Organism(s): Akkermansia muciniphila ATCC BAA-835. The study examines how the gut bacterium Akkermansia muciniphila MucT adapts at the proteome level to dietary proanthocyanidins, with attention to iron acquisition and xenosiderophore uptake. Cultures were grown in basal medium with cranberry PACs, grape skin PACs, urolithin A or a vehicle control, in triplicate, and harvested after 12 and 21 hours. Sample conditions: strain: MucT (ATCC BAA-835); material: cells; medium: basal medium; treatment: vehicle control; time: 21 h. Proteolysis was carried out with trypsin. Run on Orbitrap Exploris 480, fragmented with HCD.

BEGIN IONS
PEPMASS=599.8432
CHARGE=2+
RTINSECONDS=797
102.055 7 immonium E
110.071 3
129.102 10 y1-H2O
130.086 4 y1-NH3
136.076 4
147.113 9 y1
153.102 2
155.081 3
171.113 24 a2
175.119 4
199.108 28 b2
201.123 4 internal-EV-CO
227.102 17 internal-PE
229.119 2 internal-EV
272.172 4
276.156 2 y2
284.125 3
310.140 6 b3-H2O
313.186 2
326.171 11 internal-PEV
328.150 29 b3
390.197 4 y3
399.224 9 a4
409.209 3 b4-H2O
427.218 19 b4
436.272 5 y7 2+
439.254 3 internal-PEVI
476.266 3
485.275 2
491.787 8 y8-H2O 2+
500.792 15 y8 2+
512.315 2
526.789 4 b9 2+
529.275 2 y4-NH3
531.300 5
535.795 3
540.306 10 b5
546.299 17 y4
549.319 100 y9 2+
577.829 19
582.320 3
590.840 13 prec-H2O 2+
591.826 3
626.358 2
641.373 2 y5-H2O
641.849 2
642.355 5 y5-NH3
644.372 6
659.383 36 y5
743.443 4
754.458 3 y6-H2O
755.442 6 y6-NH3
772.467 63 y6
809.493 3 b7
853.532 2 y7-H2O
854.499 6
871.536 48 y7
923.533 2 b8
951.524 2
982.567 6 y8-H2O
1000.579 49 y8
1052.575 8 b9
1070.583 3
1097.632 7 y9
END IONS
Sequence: TPEVIIRNEK
Match confidence: high, 99%
Competing matches: none
Intensity explained: 87%; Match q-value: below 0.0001; From protein: DNA-directed RNA polymerase subunit beta' (rpoC, B2UQY1); Species: Akkermansia muciniphila; Measured neutral mass: 1197.672 Da